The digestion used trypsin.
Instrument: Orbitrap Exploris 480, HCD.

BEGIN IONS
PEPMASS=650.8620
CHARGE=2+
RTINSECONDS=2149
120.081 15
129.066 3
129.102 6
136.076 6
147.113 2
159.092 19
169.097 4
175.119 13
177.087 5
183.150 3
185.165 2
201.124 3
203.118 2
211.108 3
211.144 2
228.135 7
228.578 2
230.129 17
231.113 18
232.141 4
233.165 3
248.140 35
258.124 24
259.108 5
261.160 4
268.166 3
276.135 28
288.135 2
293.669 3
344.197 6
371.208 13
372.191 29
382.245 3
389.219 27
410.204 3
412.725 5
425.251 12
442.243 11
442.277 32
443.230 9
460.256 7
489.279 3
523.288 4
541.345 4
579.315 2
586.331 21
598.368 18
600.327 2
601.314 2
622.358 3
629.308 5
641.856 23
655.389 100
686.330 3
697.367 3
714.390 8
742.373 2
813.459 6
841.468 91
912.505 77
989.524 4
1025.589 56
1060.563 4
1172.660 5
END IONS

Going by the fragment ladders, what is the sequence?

The precursor, m/z 650.8620 with charge state 2+, has neutral mass 1299.709 Da.

y ladder, starting at 19.018 for water plus a proton, read from the C-terminus:
y1 175.119: +156.101 = R
y2 232.141: +57.022 = G
y4 442.277: +210.136 = perhaps L/I + P (order unknown)
y5 541.345: +99.068 = V
y6 598.368: +57.023 = G
y7 655.389: +57.021 = G
y8 841.468: +186.079 = W
y9 912.505: +71.037 = A
y10 1025.589: +113.084 = L/I
y11 1172.660: +147.071 = F
Mass difference, last y ion to MH+: 128.06 = Q

Beginning at a proton (1.007), read the b ions from the N-terminus:
b2 276.135: +275.128 = perhaps F + Q, or K + M(+15.99) (order unknown)
b3 389.219: +113.084 = L/I
b4 460.256: +71.037 = A

These singly charged ions give only part of the sequence: QFLAWGGV[210.136 Da]GR. L = Leu or Ile.

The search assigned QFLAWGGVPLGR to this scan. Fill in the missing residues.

210.136 Da is PL, whose residues add up to 210.137.
Its calculated mass is 1299.709 Da, and the precursor gives 1299.709.

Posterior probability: 99%
Peaks accounted for: F immonium = 120.081 | W immonium = 159.092 | y1 = 175.119 | internal-PL-CO = 183.150 | internal-PL = 211.144 | y2 = 232.141 | internal-FL-CO = 233.165 | a2 = 248.140 | b2-H2O = 258.124 | b2-NH3 = 259.108 | internal-FL = 261.160 | internal-PLG = 268.166 | b2 = 276.135 | b3-H2O = 371.208 | b3-NH3 = 372.191 | b3 = 389.219 | y8-NH3(2+) = 412.725 | y4-NH3 = 425.251 | b4-H2O = 442.243 | y4 = 442.277 | b4-NH3 = 443.230 | b4 = 460.256 | y5 = 541.345 | y6 = 598.368 | b5-NH3 = 629.308 | precursor-H2O(2+) = 641.856 | y7 = 655.389 | b6-NH3 = 686.330 | b7-H2O = 742.373 | y8 = 841.468 | y9 = 912.505 | y10 = 1025.589 | y11 = 1172.660